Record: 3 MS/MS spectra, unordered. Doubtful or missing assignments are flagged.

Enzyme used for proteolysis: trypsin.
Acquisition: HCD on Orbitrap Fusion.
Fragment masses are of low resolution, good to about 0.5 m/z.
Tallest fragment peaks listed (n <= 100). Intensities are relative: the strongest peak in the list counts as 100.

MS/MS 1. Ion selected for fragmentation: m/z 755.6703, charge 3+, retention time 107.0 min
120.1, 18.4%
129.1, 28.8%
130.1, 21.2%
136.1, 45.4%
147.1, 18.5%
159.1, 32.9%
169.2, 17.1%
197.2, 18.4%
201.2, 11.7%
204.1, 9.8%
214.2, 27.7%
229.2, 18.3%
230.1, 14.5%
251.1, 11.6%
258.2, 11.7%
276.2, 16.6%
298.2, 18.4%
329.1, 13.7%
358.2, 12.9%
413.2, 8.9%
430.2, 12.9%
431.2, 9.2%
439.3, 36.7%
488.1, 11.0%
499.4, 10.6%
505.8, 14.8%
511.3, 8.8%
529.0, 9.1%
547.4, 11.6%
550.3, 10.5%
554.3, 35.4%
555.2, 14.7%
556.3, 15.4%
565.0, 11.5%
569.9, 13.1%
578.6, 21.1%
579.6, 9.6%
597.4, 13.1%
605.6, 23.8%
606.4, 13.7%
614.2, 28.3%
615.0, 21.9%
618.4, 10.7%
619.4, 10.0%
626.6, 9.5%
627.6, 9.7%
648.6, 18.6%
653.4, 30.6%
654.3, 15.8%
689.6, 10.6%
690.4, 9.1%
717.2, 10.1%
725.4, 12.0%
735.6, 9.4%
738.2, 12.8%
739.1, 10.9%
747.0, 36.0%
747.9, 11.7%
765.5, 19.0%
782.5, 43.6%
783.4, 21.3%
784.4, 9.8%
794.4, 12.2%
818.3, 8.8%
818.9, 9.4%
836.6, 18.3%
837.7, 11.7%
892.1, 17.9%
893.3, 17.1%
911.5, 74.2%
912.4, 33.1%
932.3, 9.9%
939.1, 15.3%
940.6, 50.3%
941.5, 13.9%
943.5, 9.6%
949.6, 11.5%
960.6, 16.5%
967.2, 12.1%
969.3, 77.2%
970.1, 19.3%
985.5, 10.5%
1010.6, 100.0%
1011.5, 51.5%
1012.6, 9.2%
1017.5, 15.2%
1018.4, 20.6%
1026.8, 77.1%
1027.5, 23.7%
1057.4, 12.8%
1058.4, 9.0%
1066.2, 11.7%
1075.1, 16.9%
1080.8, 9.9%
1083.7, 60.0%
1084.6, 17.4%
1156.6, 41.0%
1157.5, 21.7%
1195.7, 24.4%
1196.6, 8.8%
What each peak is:
147.1 → y1 +K
276.2 → y2 +E
439.3 → y3 +Y
554.3 → y4 +D
653.4 → y5 +V
782.5 → y6 +E
911.5 → y7 +E
1010.6 → y8 +V
892.1 → y15 2+
940.6 → y16 2+ +P
969.3 → y17 2+ +G
1026.8 → y18 2+ +D
1083.7 → y19 2+ +N
214.2 → b2 +VN
329.1 → b3 +D
985.5 → b9
550.3 → b10 2+ +N
1156.6 → b11 +G
129.1 → y1-H2O
258.2 → y2-H2O
197.2 → b2-NH3
358.2 → a4
120.1 → immonium F
136.1 → immonium Y
555.2 → y4 M+1
654.3 → y5 M+1
783.4 → y6 M+1
912.4 → y7 M+1
1011.5 → y8 M+1
1157.5 → b11 M+1
Peptide: VNDGPFADFNGVVEEVDYEK plus a sodium ion in place of a proton (+21.982 Da), site not determined
Confidence: 90%

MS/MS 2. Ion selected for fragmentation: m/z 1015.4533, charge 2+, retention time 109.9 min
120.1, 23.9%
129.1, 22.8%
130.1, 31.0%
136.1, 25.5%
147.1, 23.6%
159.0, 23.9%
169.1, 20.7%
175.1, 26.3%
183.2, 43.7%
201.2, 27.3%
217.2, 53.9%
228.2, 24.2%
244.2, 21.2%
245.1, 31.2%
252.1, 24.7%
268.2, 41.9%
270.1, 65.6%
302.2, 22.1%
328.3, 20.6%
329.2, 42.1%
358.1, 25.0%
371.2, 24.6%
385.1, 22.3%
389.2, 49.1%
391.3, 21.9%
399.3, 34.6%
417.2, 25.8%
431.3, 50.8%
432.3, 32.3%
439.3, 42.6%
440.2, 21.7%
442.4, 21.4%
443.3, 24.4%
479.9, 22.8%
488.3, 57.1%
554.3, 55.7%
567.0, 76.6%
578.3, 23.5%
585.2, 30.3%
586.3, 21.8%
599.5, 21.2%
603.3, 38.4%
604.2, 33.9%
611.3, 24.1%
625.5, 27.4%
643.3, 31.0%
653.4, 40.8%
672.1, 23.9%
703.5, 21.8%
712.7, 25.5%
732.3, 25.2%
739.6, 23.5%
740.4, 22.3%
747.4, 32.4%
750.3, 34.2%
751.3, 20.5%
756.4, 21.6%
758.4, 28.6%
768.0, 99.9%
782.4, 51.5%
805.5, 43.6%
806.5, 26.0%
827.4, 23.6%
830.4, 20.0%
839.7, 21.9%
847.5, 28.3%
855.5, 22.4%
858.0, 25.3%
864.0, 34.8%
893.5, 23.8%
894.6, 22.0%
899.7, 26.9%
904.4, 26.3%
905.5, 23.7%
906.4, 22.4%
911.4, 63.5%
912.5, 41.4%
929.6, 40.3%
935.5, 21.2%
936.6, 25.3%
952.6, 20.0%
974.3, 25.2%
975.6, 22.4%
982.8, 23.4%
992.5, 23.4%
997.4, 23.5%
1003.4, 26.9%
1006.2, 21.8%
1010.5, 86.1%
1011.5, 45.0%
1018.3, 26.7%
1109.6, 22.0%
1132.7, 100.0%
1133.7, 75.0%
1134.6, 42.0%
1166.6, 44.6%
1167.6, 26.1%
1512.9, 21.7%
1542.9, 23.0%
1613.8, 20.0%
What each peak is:
147.1 → y1 +K
439.3 → y3 +YE
554.3 → y4 +D
653.4 → y5 +V
782.4 → y6 +E
911.4 → y7 +E
1010.5 → y8 +V
1109.6 → y9 +V
1166.6 → y10 +G
1542.9 → y13 +DFN
1613.8 → y14 +A
929.6 → y16 2+ +PF
270.1 → b3 +DGP
417.2 → b4 +F
488.3 → b5 +A
603.3 → b6 +D
750.3 → b7 +F
129.1 → y1-H2O
252.1 → b3-H2O
399.3 → b4-H2O
585.2 → b6-H2O
732.3 → b7-H2O
904.4 → b9-NH3
1003.4 → b10-NH3
389.2 → a4
992.5 → y8-H2O or a10
120.1 → immonium F
136.1 → immonium Y
751.3 → b7 M+1
912.5 → y7 M+1
1011.5 → y8 M+1
1167.6 → y10 M+1
Peptide: DGPFADFNGVVEEVDYEK
Confidence: 99%
Modifications: none
Calculated monoisotopic mass: 2028.8953 Da
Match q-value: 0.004

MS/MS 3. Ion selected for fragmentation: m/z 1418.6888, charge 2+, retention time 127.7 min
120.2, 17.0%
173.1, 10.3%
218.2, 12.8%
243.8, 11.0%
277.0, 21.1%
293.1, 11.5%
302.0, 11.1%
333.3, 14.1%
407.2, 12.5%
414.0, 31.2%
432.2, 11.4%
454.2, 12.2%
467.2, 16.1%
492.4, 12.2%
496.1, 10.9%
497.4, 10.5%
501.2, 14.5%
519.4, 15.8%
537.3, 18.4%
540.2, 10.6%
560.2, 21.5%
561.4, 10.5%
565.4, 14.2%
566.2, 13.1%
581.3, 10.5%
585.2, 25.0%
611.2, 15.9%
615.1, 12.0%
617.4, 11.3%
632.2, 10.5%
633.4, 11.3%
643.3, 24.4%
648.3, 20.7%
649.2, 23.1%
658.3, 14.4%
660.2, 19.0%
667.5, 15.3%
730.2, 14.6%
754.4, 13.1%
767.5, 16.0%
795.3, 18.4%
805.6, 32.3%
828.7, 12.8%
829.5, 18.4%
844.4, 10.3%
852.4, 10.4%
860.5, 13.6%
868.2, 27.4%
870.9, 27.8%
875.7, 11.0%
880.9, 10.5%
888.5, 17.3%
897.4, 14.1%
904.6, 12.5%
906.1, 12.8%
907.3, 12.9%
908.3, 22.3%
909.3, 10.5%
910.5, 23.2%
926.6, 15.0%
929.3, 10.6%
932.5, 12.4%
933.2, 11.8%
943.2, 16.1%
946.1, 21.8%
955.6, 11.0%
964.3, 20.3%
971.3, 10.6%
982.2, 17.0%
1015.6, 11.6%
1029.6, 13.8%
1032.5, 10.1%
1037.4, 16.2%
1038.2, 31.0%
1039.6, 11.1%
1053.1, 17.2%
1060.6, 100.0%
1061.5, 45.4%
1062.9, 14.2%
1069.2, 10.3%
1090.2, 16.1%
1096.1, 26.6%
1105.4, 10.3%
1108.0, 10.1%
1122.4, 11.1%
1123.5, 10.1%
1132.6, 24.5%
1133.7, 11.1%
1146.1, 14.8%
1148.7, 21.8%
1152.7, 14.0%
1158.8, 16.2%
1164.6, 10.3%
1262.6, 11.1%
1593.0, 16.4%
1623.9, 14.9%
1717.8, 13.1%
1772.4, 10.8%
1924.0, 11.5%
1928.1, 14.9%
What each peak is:
218.2 → y2 +AK
1060.6 → y12
1262.6 → y14 +CV
767.5 → y17 2+ +AAE
1717.8 → y19 +PS
1928.1 → y21 +PL
1038.2 → y22 2+ +F
519.4 → b4
648.3 → b5 +E
908.3 → b7 +LF
501.2 → b4-H2O
120.2 → immonium F
909.3 → b7 M+1
1061.5 → y12 M+1
Peptide: EIFEELFPLPSAAECVPGGPSVACSSAK picked at isotope +1
Confidence: 50%
Alternative assignments: another sequence or form (prob. 50%)